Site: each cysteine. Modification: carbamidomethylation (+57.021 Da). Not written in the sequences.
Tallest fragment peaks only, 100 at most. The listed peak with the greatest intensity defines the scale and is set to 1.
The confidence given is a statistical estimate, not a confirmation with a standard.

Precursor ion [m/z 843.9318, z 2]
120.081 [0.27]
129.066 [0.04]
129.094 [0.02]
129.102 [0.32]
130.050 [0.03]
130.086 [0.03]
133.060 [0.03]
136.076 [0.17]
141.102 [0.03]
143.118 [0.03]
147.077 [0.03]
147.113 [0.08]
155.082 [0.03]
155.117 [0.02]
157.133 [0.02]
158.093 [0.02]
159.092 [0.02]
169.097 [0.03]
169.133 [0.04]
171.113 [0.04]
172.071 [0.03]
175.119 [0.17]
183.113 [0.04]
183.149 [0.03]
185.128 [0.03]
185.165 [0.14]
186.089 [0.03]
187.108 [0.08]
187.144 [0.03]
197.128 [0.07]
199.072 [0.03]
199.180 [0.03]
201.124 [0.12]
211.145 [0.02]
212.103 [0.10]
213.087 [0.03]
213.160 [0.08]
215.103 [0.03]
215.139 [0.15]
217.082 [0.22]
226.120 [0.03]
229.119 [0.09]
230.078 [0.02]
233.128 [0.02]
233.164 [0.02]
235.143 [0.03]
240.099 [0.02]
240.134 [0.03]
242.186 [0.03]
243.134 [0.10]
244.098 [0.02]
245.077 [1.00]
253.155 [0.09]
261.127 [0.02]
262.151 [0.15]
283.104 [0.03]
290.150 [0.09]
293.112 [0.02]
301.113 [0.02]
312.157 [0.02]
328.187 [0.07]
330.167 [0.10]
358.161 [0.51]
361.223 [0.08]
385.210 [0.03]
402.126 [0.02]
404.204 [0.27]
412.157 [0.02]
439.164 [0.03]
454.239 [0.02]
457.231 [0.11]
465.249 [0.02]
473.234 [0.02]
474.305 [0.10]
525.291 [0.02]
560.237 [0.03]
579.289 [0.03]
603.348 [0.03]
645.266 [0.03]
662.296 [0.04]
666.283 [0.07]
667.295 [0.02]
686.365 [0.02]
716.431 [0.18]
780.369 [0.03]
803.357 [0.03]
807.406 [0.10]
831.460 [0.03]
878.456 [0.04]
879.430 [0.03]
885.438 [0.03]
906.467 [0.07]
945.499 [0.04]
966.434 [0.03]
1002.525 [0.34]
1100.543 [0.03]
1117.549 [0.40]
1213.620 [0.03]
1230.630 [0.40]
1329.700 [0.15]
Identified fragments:
y1-NH3: 158.093
VS-H2O internal: 169.097
GN internal: 172.071
y1: 175.119
IV-CO internal: 185.165
VS internal: 187.108
LD-CO internal: 201.124
IV internal: 213.160
EI-CO internal: 215.139
a2: 217.082
LD internal: 229.119
ND internal: 230.078
EI internal: 243.134
b2: 245.077
y2: 262.151
VLD internal: 328.187
a3: 330.167
b3: 358.161
y3: 361.223
VLDG internal: 385.210
DGND internal: 402.126
b4: 457.231
y4: 474.305
y5: 603.348
y6: 716.431
y7: 831.460
y8: 945.499
y9: 1002.525
y10: 1117.549
y11-NH3: 1213.620
y11: 1230.630
y12: 1329.700
First choice: DEIVLDGNDIELVSR - almost certain
PTMs: none; Chemical formula: C71H119N19O28; Monoisotopic mass: 1685.8472 Da; Share of listed intensity explained: 61%; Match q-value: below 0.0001; Precursor neutral mass: 1685.849 Da; Order taken from the database: D1-E2

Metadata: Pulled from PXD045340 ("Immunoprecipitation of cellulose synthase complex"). Material from Arabidopsis thaliana was analysed. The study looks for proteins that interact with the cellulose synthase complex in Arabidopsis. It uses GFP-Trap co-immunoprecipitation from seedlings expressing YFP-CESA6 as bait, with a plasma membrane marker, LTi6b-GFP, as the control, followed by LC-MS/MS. Conditions of this sample: material: seedlings; genotype: expressing LTi6b-GFP; treatment: control bait LTi6b-GFP; time: 10 days old; extract: GFP-Trap immunoprecipitation, on-bead trypsin digest. Cleaved with trypsin. Spectra were acquired by HCD fragmentation; the instrument was Q Exactive.